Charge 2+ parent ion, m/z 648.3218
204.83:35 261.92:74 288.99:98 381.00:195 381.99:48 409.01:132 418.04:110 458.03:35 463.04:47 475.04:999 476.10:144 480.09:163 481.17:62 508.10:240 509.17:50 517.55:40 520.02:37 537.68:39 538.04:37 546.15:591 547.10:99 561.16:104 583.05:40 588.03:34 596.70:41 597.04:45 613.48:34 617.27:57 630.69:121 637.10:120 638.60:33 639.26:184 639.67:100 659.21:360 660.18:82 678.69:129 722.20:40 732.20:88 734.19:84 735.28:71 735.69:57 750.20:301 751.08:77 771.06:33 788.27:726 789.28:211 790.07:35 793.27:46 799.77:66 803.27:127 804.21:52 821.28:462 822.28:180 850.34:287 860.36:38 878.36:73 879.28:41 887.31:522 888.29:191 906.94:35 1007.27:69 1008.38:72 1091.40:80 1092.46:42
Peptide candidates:
* GFGFVELAGENR, firm
PTMs: none; Chemical formula: C58H86N16O18; Calculated mass: 1294.6306 Da; Explained intensity: 83%; Precursor neutral mass: 1294.629 Da; Order not fixed by the main ion series: G1-F2, N11-R12
Fragment matches:
204.83 35 b2
261.92 74 b3
288.99 98 y2
381.00 195 a4
381.99 48 unknown
409.01 132 b4
418.04 110 y3
458.03 35 y4-NH3
463.04 47 unknown
475.04 999 y4
476.10 144 y4 isotope
480.09 163 a5
481.17 62 unknown
508.10 240 b5
509.17 50 b5 isotope
517.55 40 unknown
520.02 37 unknown
537.68 39 unknown
538.04 37 unknown
546.15 591 y5
547.10 99 y5 isotope
561.16 104 unknown
583.05 40 unknown
588.03 34 unknown
596.70 41 unknown
597.04 45 unknown
613.48 34 unknown
617.27 57 unknown
630.69 121 unknown
637.10 120 b6
638.60 33 unknown
639.26 184 prec-H2O(2+)
639.67 100 unknown
659.21 360 y6
660.18 82 y6 isotope
678.69 129 unknown
722.20 40 a7
732.20 88 b7-H2O
734.19 84 unknown
735.28 71 unknown
735.69 57 unknown
750.20 301 b7
751.08 77 b7 isotope
771.06 33 unknown
788.27 726 y7
789.28 211 y7 isotope
790.07 35 unknown
793.27 46 a8
799.77 66 unknown
803.27 127 b8-H2O
804.21 52 b8-H2O isotope
821.28 462 b8
822.28 180 b8 isotope
850.34 287 a9
860.36 38 b9-H2O
878.36 73 b9
879.28 41 b9 isotope
887.31 522 y8
888.29 191 y8 isotope
906.94 35 unknown
1007.27 69 b10
1008.38 72 unknown
1091.40 80 y10
1092.46 42 y10 isotope

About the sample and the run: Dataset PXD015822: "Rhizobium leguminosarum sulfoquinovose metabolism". The sample originates from Rhizobium cf. leguminosarum. Sample details: material: whole cell lysate; treatment: sulfoquinovose. Digestion was done with trypsin. Instrument: LTQ Orbitrap Elite, CID. The fragment scans are low resolution (about ±0.5 m/z).